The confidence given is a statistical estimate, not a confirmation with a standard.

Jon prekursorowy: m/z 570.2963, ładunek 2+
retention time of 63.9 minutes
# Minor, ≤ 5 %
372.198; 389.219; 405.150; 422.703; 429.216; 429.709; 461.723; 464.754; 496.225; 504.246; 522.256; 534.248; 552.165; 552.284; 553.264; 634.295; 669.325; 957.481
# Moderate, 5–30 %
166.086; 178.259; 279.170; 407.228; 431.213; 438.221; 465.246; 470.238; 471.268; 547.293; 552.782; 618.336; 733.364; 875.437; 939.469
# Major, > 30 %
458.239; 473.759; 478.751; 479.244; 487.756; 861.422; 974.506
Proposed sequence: VTNRFDQLF
Confidence in the match: secure, 99%
Lower-ranked matches: none
Mods: none
Chemical formula: C52H78N14O15
Calculated mass: 1138.5771 Da
Error: +0.8 ppm
Intensity explained: 69%
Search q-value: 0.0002
Order not fixed by the main ion series: V1-T2, N3-R4
Fragment assignments: b_8^2 487.76, b_7 861.42, b_8 974.51, b_8-NH3^2 479.24, b_8-H2O^2 478.75, b_6 733.36, y_2 279.17, y_7^2 470.24, b_5 618.34, b_4 471.27, y_7 939.47, b_7^2 431.21, y_1 166.09, y_3 407.23, y_4-H2O 504.25, b_8-NH3 957.48, y_5 669.33, y_3-H2O 389.22, b_7-NH3^2 422.70, y_7-NH3^2 461.72, y_4 522.26, internal-TNR 372.20

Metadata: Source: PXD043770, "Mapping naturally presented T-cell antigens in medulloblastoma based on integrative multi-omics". The specimen is from Homo sapiens. Experimental condition: material: brain tumor tissue; clinical group: medulloblastoma; extract: HLA class I immunoprecipitation (W6/32). The analysis was done without digesting the sample with a protease. Instrument and fragmentation method: Orbitrap Fusion Lumos, CID.